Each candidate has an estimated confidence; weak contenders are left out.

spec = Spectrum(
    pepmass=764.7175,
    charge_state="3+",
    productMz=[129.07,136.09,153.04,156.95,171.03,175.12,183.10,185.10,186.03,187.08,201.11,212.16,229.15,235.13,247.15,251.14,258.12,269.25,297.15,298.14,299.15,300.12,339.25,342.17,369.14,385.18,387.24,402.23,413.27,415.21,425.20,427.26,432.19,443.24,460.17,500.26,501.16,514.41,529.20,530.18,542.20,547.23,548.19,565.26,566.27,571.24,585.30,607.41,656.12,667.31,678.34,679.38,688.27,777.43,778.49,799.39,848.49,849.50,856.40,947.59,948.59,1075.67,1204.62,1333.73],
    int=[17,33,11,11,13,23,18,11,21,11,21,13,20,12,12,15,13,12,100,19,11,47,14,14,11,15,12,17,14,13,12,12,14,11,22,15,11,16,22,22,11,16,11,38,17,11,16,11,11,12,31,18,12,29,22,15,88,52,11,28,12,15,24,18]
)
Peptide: [Ammonia-loss]-QGQYSPMAIEEQVAVIYAGVR
Posterior probability: 99%
Formula: C102H158N26O32S
Theoretical neutral mass: 2291.1256 Da
Error: +2.2 ppm
Intensity explained: 51%
Source protein: ATP synthase F(1) complex subunit alpha, mitochondrial (Atp5f1a, Q03265)
Order not shown by the fragments: Q1-Q3, P6-I9, A18-V20
Peak annotations:
mz,ion
136.09,Y immonium
175.12,y1
297.15,b3
385.18,y4-NH3
402.23,y4
432.19,a4
460.17,b4
529.20,b5-H2O
530.18,b5-NH3
547.23,b5
565.26,y5
566.27,y5 13C
667.31,y12++
678.34,y6
777.43,y7
848.49,y8
849.50,y8 13C
947.59,y9
948.59,y9 13C
1075.67,y10
1204.62,y11
1333.73,y12

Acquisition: The sample was obtained from Mus musculus. What were the spectra measured on? Orbitrap Fusion Lumos. MS2 resolution: low (0.5 m/z tolerance).